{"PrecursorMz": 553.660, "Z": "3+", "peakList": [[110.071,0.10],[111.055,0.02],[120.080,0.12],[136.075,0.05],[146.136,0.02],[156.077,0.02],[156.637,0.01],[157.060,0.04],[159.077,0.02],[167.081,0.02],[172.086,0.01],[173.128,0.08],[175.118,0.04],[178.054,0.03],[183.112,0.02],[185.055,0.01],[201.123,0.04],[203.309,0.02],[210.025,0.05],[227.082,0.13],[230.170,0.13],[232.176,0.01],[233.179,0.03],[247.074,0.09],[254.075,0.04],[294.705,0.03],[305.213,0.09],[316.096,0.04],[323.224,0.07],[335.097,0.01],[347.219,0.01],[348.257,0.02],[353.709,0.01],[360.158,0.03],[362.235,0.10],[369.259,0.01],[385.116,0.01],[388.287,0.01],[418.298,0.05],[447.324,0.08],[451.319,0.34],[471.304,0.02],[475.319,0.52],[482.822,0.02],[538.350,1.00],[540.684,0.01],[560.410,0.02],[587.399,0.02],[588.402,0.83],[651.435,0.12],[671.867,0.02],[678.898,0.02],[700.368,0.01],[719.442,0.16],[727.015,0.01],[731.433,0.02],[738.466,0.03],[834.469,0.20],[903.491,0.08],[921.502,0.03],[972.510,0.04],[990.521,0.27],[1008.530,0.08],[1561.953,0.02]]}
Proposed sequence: [+304.2071]-GIIMDSSISK[+304.2071]
Match probability: 99%
Mods: a TMTpro tag on the N-terminus and a TMTpro tag on K10 | Elemental formula: C60[13C]14H129N13[15N]4O22S | Monoisotopic mass: 1657.9570 Da | Share of listed intensity explained: 74% | Bond coverage: 9 of 9 | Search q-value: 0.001 | Source protein: Syntaxin-1A (Stx1a, P32851) | Position in protein: 180-189 | Neutral mass: 1657.958 Da | Specificity: one end was not made by the enzyme | Residues whose order the peaks leave open: none
Explained peaks:
y2	538.350
b3	588.402
b2	475.319
y1	451.319
b7-H2O	990.521
b5	834.469
b4	719.442
y3	651.435
b1	362.235
internal-MD	247.074
intact tag	305.213
internal-SI-CO	173.128
b6-H2O	903.491
b7	1008.530
a2	447.324
internal-SI	201.123
b6	921.502
internal-IMD	360.158
y4	738.466
a3	560.410
internal-SI-H2O	183.112

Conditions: The sample was sourced from Rattus norvegicus. Recorded for this sample: material: primary neurons. The protein sample was treated with trypsin for digestion. Recorded on Orbitrap Exploris 480. Note that fragments of known charge are reported as if singly charged.